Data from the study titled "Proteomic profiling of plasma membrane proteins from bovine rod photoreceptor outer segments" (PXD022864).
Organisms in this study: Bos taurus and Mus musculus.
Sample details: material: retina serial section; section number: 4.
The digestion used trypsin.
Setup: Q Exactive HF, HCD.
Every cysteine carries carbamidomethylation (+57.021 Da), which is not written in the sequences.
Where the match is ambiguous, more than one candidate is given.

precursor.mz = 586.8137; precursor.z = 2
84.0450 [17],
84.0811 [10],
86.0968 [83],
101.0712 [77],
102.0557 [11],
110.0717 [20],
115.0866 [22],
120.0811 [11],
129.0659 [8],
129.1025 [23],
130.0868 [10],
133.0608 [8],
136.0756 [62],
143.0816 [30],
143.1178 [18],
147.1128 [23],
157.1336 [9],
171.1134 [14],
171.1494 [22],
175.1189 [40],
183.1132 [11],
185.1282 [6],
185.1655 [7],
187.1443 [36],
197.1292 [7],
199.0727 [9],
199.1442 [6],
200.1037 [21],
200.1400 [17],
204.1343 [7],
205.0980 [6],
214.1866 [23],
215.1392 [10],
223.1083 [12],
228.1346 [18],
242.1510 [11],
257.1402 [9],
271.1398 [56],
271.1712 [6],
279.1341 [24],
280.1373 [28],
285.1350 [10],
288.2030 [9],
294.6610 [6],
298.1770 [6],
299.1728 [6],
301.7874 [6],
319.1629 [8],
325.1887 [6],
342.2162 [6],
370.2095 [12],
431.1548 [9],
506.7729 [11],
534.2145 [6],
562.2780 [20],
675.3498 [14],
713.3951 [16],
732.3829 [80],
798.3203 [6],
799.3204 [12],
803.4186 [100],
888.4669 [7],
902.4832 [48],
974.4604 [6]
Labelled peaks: 84.0450 is Q-NH3 immonium, 86.0968 is L/I immonium, 101.0712 is Q immonium, 115.0866 is a2, 129.0659 is internal-AG, 143.0816 is b2, 143.1178 is internal-VA-CO, 171.1134 is internal-VA, 175.1189 is y1, 200.1037 is internal-AQ, 200.1400 is internal-QV-CO, 228.1346 is internal-QV, 242.1510 is internal-AGL, 271.1398 is b3, 288.2030 is y2, 299.1728 is internal-AQV, 342.2162 is a4, 370.2095 is b4, 562.2780 is y4, 732.3829 is y6, 803.4186 is y7, 902.4832 is y8
Top candidate: AAQVAGLNCLR - almost certain, 99%
Modifications: only the fixed ones
Chemical formula: C48H85N17O15S
Calculated monoisotopic mass: 1171.6132 Da
Intensity explained: 57%
Bonds covered: 7 of 10
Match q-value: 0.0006
Specificity: one end was not made by the enzyme
Residues the ladder does not order: G6-L7, N8-C9